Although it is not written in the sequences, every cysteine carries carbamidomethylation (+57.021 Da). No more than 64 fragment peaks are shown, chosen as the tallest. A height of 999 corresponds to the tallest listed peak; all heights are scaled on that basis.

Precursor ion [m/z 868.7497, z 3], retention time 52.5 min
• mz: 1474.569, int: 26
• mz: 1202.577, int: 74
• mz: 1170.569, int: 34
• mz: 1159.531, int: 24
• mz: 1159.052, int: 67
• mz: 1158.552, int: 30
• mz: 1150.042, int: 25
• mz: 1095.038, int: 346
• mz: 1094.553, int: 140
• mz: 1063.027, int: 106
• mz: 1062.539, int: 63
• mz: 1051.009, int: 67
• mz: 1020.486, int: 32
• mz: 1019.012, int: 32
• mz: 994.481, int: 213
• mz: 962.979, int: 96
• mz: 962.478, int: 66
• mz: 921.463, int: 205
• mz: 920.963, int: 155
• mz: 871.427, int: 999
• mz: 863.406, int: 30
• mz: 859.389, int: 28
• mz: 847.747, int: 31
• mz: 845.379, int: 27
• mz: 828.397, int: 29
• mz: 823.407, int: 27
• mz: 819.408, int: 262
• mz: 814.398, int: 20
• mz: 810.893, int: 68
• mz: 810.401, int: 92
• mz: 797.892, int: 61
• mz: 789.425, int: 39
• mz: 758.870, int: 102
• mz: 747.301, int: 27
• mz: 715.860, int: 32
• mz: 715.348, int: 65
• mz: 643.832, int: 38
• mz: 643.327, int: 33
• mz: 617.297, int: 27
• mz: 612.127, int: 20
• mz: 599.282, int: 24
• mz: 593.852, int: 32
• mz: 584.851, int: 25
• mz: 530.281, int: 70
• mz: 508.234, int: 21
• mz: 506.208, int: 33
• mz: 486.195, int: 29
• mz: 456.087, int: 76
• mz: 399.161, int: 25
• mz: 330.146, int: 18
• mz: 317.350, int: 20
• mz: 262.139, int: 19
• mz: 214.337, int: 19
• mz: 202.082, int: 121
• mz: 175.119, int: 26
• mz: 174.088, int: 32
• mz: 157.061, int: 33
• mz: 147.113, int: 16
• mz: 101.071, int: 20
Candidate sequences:
1) NSSQSLM[+15.9949]VPQSGSPEPESIRNTSR	0.99
Share of listed intensity explained: 64%; Bond coverage: 12 of 23; Protein: Multiple PDZ domain protein (MPDZ, O75970); Residues: 1583-1606; Organism: Homo sapiens; Precursor neutral mass: 2603.227 Da
Identified fragments:
175.119	y1
530.281	y9++
643.327	y11++
715.348	y13++
758.870	y14++
871.427	y16++
920.963	y17++
994.481	y18++
1051.009	y19++
1094.553	y20++
1158.552	y21++
202.082	b2
617.297	b6
863.406	b8
1170.569	y10-H2O
814.398	y15-NH3++
962.478	y18-CH4SO++
1062.539	y20-CH4SO++
1150.042	y21-NH3++
399.161	b4-H2O
486.195	b5-H2O
599.282	b6-H2O
747.301	b7-NH3
845.379	b8-H2O
174.088	a2
101.071	imm(Q)
643.832	y11++ isotope
921.463	y17++ isotope
962.979	y18-CH4SO++ isotope
1159.052	y21++ isotope

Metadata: Sample from Homo sapiens. Sample conditions: method: Q Exactive, LC-MS/MS. Digested with trypsin. Ion dissociation was performed by HCD.